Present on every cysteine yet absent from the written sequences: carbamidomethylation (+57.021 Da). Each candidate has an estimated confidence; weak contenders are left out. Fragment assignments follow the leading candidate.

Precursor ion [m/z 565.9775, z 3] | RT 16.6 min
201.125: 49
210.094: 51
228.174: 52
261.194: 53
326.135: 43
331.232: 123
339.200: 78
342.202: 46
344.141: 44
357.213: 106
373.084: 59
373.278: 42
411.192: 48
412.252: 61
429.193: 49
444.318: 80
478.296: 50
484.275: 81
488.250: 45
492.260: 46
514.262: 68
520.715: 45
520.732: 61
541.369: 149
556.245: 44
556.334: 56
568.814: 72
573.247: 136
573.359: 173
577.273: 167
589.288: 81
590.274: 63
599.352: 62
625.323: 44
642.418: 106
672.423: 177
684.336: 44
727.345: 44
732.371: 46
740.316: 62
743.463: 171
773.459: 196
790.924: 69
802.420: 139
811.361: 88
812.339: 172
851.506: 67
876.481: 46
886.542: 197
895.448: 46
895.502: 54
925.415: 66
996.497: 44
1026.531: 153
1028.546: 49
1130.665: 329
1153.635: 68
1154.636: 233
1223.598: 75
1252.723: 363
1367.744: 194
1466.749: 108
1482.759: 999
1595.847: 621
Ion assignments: 331.232 -> y(3) +AIK, 444.318 -> y(4) +I, 573.359 -> y(5) +E, 672.423 -> y(6) +V, 743.463 -> y(7) +A, 1026.531 -> y(10) +DN[-17.0265]A, 1154.636 -> y(11) +K, 556.334 -> y(5)-NH3, 568.814 -> y(11)-H2O++, 1466.749 -> y(14)-NH3
Shortlist:
  VLDDVKDN[-17.0265]AAVEIAIK | 35%
  other | 65%
Measured neutral mass: 1694.911 Da

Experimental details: The sample was sourced from Akkermansia muciniphila ATCC BAA-835. Proteolysis was carried out with trypsin. The mass spectrometer was timsTOF Pro.